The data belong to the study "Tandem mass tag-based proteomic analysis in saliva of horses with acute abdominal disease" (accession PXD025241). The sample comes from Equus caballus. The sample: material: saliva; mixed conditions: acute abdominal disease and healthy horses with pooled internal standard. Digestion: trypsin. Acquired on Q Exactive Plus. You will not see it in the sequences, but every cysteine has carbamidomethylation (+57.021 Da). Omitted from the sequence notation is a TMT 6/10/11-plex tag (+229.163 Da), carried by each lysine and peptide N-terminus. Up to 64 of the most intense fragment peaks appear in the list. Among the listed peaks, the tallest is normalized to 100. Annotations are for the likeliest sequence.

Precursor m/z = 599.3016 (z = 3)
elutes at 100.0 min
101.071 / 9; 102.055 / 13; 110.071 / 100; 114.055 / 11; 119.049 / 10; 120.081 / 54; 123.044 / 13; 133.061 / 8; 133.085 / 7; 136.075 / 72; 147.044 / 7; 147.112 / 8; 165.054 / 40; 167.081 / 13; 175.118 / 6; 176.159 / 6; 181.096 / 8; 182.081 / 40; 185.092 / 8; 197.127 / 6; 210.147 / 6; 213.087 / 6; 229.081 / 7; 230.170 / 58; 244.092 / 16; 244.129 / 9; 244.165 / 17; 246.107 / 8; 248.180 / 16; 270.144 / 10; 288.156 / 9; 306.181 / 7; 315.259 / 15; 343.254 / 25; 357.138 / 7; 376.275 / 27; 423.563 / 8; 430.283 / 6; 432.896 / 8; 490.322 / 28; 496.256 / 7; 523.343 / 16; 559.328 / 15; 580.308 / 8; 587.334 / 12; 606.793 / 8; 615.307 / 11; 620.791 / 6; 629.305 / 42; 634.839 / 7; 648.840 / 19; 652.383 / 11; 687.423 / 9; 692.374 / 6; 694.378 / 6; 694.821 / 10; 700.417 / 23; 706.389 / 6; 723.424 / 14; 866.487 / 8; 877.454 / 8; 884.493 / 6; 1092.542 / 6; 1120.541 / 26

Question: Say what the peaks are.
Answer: y1 +Y 182.081, b1 +I 343.254, b2 +S 430.283, b3 +E 559.328, b4 +F 706.389, b6 +GN 877.454, b8 +NE 1120.541, b9^2 +H 629.305, b10^2 +M 694.821, b9-17^2 620.791, a1 315.259, a8 1092.542, int NE 244.092, Imm-E 102.055, Imm-H 110.071, Imm-F 120.081, Imm-Y 136.075, tag ion 230.170

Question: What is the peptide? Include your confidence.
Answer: ISEFGNNEHMILY (very high)

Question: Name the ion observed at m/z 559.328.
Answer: That's b3 at m/z 559.328, in other words the first 3 residues (ISE), charge 1+.

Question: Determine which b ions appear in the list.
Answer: b1, b2, b3, b4, b6, b8, b9 and b10.